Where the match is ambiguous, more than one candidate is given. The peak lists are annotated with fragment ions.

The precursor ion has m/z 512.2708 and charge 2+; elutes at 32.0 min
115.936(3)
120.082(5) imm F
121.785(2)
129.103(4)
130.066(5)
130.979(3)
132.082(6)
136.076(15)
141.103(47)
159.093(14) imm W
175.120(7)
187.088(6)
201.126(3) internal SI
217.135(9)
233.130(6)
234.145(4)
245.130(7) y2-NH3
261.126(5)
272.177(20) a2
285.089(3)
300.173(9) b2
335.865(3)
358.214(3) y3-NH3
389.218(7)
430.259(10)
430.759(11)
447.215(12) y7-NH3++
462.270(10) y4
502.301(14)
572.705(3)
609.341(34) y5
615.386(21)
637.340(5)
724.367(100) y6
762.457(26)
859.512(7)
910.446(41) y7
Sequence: IWDFSIRS
Chance of being right: 98%
Calculated mass: 1022.5185 Da
Precursor error: +8.3 ppm
Share of listed intensity explained: 53%
Backbone bonds with an ion: 4 of 7
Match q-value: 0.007
From protein: Coenzyme A biosynthesis bifunctional protein CoaBC (coaBC, A0A4P6HGY0)
Residues: 399-406
Measured neutral mass: 1022.527 Da
Stretches of unproven order: S5-S8
Another precursor seems to contribute: YPFLLVDR/2 at m/z 511.79, with y1 175.12, b2 261.13, y3 389.22, y4 502.30, y5 615.39, y6 762.46, y7 859.51

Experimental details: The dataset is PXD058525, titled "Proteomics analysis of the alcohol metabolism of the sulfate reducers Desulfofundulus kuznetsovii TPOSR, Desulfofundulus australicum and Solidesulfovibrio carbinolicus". Conditions of this sample: material: cells; genotype: wild type; treatment: electron donor: ethanol; dose: 20 mM; medium: sulfate basal medium with cobalt and vitamin B12; time: mid-exponential phase. Proteins were digested with trypsin. Acquired on Orbitrap Exploris 480 with HCD.